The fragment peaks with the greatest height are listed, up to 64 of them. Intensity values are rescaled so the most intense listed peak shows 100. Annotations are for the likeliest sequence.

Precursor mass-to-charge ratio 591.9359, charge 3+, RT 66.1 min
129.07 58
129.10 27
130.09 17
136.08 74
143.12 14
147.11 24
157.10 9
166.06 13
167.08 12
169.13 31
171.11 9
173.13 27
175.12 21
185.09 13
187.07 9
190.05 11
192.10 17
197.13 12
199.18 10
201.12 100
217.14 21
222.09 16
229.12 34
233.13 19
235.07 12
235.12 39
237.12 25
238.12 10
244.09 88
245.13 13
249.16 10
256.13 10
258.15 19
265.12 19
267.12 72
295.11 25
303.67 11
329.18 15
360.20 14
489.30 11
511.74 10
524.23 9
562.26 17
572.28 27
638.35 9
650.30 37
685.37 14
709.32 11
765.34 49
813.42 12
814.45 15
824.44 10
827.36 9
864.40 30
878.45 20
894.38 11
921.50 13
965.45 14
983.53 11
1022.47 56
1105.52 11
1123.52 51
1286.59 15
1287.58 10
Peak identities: nothing assigned
Call: unassigned

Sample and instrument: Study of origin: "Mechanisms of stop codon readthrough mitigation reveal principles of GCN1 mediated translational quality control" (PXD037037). The study's record names Caenorhabditis elegans and Homo sapiens. Protease for the digest: trypsin. Instrument and fragmentation method: Q Exactive HF, HCD.